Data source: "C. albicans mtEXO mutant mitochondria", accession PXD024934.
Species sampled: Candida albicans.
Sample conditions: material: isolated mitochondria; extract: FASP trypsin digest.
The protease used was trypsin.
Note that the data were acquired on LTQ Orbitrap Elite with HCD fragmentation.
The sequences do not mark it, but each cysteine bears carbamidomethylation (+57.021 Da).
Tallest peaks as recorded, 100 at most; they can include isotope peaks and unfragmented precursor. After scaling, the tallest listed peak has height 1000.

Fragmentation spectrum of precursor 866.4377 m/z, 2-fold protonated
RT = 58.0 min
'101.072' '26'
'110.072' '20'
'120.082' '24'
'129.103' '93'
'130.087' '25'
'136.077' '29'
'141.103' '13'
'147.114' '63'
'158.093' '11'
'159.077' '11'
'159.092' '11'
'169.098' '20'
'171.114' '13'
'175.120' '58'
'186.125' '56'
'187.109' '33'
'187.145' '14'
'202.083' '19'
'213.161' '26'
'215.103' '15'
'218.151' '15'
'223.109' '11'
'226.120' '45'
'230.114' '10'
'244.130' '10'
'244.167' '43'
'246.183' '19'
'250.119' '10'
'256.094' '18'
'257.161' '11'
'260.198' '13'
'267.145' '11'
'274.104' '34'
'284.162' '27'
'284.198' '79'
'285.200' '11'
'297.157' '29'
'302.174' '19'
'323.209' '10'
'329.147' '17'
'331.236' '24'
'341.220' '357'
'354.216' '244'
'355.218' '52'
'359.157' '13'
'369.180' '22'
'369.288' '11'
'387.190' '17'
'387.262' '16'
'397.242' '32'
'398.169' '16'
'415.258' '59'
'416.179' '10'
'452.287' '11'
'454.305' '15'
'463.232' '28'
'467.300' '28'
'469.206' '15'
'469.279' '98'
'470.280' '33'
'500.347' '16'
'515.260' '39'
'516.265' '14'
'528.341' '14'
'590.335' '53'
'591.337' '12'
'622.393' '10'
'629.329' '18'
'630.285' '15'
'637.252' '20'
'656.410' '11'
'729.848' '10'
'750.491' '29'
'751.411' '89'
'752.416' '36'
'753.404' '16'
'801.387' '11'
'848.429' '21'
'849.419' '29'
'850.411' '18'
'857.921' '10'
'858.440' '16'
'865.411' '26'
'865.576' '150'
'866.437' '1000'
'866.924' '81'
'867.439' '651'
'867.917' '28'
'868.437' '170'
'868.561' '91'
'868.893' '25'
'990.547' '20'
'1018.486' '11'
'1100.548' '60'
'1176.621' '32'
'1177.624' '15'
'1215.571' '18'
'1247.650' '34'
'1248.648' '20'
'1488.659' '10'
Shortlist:
  LTQENKEEWQDALK [0.85]
Modified residues: none; Calculated mass: 1730.8475 Da; Cleavages seen: 4 of 13; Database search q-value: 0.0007; Protein's organism: Candida albicans; Precursor neutral mass: 1730.861 Da
Explained peaks: [(147.114, "y1"), (260.198, "y2"), (331.236, "y3"), (1018.486, "y8"), (129.103, "y1-H2O"), (130.087, "y1-NH3"), (801.387, "y13-NH3++"), (187.145, "a2"), (857.921, "precursor-NH3++"), (866.437, "precursor++"), (101.072, "Imm-Q"), (159.092, "Imm-W")]